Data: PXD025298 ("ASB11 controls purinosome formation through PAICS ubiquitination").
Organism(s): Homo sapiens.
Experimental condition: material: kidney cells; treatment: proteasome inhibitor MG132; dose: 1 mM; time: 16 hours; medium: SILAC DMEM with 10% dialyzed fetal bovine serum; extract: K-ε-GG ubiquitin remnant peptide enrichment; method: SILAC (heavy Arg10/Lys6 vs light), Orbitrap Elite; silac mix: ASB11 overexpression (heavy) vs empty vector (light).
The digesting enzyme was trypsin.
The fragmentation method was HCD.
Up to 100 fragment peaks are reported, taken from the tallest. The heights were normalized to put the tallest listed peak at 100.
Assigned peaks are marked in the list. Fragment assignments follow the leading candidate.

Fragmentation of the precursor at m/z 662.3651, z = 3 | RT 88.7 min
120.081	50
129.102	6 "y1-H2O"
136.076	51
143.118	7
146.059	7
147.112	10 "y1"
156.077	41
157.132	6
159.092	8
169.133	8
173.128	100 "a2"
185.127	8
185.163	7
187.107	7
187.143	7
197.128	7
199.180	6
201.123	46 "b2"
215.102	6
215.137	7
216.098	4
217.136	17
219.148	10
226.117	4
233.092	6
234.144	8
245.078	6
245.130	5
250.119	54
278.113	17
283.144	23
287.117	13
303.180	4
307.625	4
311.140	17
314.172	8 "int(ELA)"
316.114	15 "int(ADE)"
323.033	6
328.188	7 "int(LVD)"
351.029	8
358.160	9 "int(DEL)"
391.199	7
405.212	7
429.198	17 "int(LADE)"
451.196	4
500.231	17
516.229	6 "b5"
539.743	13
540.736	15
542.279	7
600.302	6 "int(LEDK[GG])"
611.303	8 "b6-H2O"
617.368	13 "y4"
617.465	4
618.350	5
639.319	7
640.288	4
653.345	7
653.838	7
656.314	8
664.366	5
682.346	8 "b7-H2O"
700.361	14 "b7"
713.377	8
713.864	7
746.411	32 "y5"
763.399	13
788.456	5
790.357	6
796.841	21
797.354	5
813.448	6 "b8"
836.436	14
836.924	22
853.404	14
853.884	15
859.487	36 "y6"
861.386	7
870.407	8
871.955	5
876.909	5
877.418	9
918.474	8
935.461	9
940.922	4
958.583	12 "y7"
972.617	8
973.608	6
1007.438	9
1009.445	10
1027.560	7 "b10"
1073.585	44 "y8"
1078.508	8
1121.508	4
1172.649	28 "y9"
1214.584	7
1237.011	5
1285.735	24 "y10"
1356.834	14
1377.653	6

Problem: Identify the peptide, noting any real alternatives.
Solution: SLADELALVDVLEDK[GG]LK
Conf.: near certain
Alternative assignments: none

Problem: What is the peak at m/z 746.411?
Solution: The m/z 746.411 peak is y5, meaning the last 5 residues (EDKLK), charge 1+.

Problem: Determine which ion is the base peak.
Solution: m/z 173.128 represents a2, namely the first 2 residues (SL), charge 1+, minus CO.